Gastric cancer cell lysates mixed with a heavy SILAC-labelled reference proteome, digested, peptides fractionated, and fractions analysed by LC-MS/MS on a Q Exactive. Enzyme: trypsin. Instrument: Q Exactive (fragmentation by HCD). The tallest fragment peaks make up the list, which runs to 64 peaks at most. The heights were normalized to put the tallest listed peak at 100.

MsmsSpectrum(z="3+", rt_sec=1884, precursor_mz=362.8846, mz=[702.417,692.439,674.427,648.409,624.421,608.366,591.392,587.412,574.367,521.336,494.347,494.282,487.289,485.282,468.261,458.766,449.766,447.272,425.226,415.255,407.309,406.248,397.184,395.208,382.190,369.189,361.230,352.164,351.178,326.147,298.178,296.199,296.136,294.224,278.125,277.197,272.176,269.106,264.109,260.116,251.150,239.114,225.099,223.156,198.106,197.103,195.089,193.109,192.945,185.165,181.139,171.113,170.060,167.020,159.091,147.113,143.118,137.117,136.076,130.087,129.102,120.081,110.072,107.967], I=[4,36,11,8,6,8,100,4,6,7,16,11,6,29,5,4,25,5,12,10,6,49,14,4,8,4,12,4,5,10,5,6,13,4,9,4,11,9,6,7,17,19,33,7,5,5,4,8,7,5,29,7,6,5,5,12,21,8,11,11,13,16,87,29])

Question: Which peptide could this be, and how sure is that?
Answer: VASHTPSLLR[+6.0201]
Certainty: 99%

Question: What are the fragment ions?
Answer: y5+ 591.392, Imm-H 110.072, y7-H2O++ 406.248, y6+ 692.439, internal SH 225.099, y9-H2O++ 485.282, y1+ 181.139, y8-H2O++ 449.766, a2+ 143.118, internal HT 239.114, y4+ 494.347, internal ASHT 397.184, internal ASH 296.136, y9++ 494.282, y6-H2O+ 674.427, y7++ 415.255, internal SHT 326.147, internal ASH-H2O 278.125, b2+ 171.113, y5-NH3+ 574.367, y5++ 296.199, y3+ 407.309, internal PSL 298.178, b4++ 198.106, internal SH-CO 197.103, y2+ 294.224, y8++ 458.766, b4+ 395.208, y2-NH3+ 277.197

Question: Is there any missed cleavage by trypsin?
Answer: No missed cleavages.

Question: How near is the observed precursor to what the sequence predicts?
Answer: The computed m/z is 362.8836; the error is therefore +2.8 ppm.

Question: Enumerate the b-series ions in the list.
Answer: b2 and b4.

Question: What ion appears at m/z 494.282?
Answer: The peak at m/z 494.282 is y9++: the last 9 residues (ASHTPSLLR), charge 2+.